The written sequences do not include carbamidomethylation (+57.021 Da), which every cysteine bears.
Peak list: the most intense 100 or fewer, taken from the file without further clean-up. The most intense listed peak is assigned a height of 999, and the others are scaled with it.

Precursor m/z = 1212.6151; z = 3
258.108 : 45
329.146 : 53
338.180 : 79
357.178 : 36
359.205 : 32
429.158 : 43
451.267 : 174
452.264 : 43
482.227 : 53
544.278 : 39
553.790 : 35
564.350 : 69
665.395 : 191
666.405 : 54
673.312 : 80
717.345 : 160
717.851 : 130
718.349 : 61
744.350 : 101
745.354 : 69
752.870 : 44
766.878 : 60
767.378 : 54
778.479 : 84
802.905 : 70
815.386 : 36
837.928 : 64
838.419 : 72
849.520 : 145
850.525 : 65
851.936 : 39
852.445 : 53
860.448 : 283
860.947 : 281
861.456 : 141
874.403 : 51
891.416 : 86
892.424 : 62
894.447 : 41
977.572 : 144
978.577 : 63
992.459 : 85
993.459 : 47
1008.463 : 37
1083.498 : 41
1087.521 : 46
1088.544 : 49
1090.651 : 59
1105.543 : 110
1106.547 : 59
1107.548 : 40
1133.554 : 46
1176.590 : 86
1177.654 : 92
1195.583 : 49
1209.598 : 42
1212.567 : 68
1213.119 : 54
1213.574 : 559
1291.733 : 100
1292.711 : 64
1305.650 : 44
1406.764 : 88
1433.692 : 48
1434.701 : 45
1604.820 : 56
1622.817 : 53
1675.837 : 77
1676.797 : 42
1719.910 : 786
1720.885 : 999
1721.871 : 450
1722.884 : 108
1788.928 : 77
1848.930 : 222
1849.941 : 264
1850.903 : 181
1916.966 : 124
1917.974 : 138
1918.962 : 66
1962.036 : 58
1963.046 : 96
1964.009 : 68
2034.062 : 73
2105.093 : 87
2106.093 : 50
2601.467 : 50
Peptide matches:
  TGKQEEAFTLAQEVAALEPTDDNSLQALTILYR: 0.99
Modifications: none
Chemical formula: C159H255N41O56
Mass error: -3.6 ppm
Matched intensity: 61%
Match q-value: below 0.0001
Source protein: N-alpha-acetyltransferase 25, NatB auxiliary subunit (Naa25, G3H283)
Species: Cricetulus griseus
Observed mass: 3634.823 Da
Residues whose order the peaks leave open: T1-E5, Q12-E13, T20-D21, N23-S24, Y32-R33
Peak labels: 1719.910 is y15 | 860.448 is y15++ | 860.947 is y15++ iso1 | 1849.941 is y16 iso1 | 1848.930 is y16 | 665.395 is y5 | 451.267 is y3 | 717.345 is b13++ | 849.520 is y7 | 977.572 is y8 | 861.456 is y15++ iso2 | 1917.974 is b18 iso1 | 717.851 is b13++ iso1 | 1916.966 is b18 | 1105.543 is b10 | 744.350 is b7 | 1291.733 is y11 | 1963.046 is y17 iso1 | 1406.764 is y12 | 891.416 is b8 | 1176.590 is b11 | 992.459 is b9 | 778.479 is y6 | 673.312 is b6 | 338.180 is y2 | 802.905 is y14-H2O++ | 564.350 is y4 | 745.354 is b7 iso1 | 1918.962 is b18 iso2 | 850.525 is y7 iso1 | 837.928 is b16++ | 978.577 is y8 iso1 | 892.424 is b8 iso1 | 718.349 is b13++ iso2 | 766.878 is b14++ | 1090.651 is y9 | 1106.547 is b10 iso1 | 1962.036 is y17 | 1604.820 is y14-H2O | 767.378 is b14++ iso1 | 329.146 is internal AQE | 1622.817 is y14 | 852.445 is y15-NH3++ iso1 | 874.403 is b8-NH3 | 1088.544 is b10-NH3 | 1433.692 is b13 | 993.459 is b9 iso1 | 1087.521 is b10-H2O | 258.108 is internal QE | 1434.701 is b13 iso1 | 752.870 is y13-NH3++ | 429.158 is internal PTDD | 894.447 is b17++ | 1107.548 is b10 iso2 | 544.278 is b5 | 851.936 is y15-NH3++ | 357.178 is internal QEV

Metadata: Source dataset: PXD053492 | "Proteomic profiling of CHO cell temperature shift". The sample was sourced from Cricetulus griseus. The protease used was trypsin. Peptides were fragmented with HCD and the spectra were recorded on Orbitrap Eclipse.